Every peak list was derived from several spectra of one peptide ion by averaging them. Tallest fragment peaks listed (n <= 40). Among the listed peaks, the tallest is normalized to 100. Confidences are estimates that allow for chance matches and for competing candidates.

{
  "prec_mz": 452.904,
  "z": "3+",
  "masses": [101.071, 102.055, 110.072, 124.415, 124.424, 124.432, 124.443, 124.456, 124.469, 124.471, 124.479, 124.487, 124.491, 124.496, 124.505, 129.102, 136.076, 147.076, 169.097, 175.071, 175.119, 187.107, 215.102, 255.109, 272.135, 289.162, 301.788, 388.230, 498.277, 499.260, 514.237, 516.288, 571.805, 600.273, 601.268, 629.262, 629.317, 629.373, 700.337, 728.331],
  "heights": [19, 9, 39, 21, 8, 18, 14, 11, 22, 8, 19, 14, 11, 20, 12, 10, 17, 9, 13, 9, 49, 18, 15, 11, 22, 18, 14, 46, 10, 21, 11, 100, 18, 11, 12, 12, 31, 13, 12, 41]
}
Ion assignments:
y1 +R	175.12
y2 +N	289.16
y3 +V	388.23
y4 +Q	516.29
y5 +I	629.37
y9²⁺	571.81
y10²⁺ +D	629.32
b2 +VD	215.10
b5 +DRN	600.27
b6 +Q	728.33
y2-NH3	272.14
y4-H2O	498.28
y4-NH3	499.26
a2	187.11
a6	700.34
DRNQ internal	514.24
imm. Q	101.07
Rank 1: VDDRNQIQVNR 0.99
Mods: none
Calculated mass: 1355.6906 Da
Intensity explained: 58%
Cleavages seen: 8 of 10

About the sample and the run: Organism: Escherichia coli. Spectra were acquired by HCD fragmentation.